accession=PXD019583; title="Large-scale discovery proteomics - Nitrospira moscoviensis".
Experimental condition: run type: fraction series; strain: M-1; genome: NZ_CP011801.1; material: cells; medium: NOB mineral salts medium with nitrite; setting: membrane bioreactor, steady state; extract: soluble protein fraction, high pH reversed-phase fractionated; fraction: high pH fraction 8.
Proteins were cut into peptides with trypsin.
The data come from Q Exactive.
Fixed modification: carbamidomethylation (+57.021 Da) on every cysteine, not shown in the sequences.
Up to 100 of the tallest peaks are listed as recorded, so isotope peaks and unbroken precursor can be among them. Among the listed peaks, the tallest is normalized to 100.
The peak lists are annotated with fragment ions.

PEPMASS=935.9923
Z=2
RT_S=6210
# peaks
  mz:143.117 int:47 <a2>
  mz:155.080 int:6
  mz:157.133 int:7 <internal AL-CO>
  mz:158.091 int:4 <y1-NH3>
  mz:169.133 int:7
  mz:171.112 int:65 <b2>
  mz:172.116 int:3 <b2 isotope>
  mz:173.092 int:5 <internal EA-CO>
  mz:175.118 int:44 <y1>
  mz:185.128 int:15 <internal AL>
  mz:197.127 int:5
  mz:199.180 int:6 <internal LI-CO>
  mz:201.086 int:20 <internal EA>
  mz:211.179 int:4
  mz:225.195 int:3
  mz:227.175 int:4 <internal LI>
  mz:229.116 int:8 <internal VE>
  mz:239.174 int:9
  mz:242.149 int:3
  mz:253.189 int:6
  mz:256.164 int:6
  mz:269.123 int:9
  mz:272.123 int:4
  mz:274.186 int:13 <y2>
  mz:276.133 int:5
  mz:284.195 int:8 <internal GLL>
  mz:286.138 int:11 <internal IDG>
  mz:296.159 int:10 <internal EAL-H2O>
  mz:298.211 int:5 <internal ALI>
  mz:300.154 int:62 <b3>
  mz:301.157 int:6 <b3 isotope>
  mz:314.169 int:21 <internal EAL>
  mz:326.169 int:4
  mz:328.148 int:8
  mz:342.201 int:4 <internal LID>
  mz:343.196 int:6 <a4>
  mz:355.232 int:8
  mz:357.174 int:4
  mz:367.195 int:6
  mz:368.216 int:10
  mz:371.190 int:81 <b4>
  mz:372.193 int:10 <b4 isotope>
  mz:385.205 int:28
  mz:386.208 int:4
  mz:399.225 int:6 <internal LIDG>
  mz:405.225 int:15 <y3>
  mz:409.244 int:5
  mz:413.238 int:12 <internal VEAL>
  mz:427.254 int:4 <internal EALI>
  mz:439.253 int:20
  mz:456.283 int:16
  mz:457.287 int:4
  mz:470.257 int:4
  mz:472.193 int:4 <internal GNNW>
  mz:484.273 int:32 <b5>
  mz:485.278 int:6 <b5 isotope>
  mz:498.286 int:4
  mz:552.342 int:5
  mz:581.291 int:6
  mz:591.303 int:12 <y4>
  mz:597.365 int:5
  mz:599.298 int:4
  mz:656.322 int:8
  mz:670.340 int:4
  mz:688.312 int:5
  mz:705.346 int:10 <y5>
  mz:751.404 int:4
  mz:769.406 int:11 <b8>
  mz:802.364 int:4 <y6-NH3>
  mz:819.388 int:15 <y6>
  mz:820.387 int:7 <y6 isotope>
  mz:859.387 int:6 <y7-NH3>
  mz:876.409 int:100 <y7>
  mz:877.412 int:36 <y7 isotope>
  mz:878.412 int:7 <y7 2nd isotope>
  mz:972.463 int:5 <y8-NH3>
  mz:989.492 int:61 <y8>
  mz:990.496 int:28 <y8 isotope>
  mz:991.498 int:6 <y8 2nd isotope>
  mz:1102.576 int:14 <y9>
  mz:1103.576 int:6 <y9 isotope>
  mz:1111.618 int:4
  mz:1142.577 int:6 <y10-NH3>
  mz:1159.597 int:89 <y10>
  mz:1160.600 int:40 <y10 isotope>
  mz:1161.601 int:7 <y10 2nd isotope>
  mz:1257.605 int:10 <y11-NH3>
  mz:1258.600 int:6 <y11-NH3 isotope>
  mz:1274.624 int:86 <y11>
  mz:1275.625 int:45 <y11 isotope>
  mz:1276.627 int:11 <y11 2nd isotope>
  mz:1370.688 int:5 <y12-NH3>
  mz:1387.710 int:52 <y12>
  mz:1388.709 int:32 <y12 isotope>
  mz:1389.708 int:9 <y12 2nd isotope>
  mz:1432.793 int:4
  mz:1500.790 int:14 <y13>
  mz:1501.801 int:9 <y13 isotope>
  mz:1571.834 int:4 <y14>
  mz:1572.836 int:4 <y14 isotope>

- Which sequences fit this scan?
  1) AVEALIDGLLGNNWMVR [firm]

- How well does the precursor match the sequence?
  Calculated m/z: 935.9958; error: -3.8 ppm.